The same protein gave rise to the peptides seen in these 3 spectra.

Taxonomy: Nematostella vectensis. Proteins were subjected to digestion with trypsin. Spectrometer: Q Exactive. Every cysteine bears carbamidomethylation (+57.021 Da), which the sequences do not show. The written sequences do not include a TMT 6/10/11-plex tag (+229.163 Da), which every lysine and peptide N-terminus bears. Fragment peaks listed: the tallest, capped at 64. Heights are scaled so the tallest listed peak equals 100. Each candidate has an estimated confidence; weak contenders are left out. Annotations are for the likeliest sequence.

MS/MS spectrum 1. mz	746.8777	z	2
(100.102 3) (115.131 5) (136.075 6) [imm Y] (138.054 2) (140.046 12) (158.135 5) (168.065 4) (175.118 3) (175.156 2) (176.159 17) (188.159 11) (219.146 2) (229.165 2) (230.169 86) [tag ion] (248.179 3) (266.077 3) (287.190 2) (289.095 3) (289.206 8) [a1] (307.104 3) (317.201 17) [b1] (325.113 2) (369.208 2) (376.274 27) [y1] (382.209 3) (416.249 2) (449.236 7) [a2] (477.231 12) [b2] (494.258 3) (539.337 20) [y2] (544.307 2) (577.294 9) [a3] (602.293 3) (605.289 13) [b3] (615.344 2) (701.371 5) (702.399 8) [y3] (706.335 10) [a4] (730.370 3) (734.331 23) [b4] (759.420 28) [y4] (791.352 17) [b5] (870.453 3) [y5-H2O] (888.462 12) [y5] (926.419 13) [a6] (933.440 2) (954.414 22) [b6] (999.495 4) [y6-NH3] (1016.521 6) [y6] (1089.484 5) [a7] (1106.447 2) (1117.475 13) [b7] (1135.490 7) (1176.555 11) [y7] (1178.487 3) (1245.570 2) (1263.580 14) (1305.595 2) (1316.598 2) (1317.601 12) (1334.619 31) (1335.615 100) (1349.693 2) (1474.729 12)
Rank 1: SCQEGYYK
Certainty: 99%

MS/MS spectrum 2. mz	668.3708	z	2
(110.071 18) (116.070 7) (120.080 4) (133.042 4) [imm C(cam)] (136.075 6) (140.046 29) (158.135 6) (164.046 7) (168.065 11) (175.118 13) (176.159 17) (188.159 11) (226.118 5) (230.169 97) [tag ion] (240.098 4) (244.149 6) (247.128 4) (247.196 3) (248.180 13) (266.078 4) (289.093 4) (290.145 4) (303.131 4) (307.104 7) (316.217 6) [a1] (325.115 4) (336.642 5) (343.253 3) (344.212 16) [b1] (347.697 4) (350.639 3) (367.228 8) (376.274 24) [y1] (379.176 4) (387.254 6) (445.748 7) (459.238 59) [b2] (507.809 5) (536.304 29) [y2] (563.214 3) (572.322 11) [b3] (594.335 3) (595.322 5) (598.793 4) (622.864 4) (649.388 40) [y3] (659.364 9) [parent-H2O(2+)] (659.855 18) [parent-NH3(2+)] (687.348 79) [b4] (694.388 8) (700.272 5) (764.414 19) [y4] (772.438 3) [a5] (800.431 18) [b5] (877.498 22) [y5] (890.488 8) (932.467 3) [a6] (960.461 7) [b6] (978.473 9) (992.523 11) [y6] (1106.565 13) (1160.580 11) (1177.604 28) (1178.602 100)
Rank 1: NDLDICK
Certainty: 99%

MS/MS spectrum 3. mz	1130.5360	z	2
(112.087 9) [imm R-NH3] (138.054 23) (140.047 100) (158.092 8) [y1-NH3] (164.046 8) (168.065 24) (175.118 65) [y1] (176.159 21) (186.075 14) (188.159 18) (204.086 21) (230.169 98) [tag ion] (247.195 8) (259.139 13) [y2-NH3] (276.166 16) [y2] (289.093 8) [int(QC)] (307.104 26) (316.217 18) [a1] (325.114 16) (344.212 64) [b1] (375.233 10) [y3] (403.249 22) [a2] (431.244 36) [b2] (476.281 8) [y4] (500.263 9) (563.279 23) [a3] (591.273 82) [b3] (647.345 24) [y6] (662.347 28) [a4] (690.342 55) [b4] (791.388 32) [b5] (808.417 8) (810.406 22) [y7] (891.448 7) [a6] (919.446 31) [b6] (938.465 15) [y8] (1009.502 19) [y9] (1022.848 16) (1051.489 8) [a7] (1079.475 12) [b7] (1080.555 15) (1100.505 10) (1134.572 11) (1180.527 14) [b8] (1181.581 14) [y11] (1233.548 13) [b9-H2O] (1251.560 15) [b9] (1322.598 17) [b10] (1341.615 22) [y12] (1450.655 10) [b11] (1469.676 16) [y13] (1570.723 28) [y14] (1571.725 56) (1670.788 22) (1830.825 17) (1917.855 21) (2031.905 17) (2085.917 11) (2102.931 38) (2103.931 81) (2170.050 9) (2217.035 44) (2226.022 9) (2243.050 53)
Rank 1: NSCVTQCTAAQYGNTVTR
Certainty: 99%

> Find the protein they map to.
Uncharacterized protein (NEMVEDRAFT_v1g217833, A7SUV6).

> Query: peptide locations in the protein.
SCQEGYYK (473-480), NDLDICK (481-487), NSCVTQCTAAQYGNTVTR (515-532).

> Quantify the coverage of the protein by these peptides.
33 of the 1002 residues, or 3%.